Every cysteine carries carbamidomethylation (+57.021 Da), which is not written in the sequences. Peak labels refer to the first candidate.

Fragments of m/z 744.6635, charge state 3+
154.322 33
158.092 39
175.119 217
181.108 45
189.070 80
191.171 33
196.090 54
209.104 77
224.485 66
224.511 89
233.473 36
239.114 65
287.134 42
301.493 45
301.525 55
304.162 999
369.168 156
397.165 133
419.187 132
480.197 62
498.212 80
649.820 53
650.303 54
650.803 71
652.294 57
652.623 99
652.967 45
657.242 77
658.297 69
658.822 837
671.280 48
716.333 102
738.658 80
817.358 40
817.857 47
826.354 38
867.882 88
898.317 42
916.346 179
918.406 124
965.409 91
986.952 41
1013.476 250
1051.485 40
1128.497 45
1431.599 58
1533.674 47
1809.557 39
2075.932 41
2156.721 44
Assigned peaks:
ion	m/z
y2	304.162
y10++	658.822
y1	175.119
b9	916.346
a4	369.168
b4	397.165
y3	419.187
y15++	918.406
y11++	716.333
y14++	867.882
b5	498.212
b2	189.070
p-H2O+++	738.658
internal AH	209.104
y10-NH3++ isotope	650.803
y16+++	658.297
internal HT	239.114
b5-H2O	480.197
y10-NH3++	650.303
y10-H2O++	649.820
y5	671.280
y13++ isotope	817.857
internal AH-CO	181.108
y2-NH3	287.134
y16++	986.952
y13++	817.358
y1-NH3	158.092
Suggested sequence: MGAHTTSDDPTKYRHDDER
ID confidence: 99%
Calculated monoisotopic mass: 2230.9662 Da
Mass error: +1.1 ppm
Explained intensity: 74%
Bond coverage: 11 of 18
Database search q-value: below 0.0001

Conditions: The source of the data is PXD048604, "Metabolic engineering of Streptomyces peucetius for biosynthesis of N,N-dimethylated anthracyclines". Sample organism: Streptomyces peucetius subsp. caesius. The proteins had been digested by trypsin. Fragmentation by HCD; spectra measured on Q Exactive HF.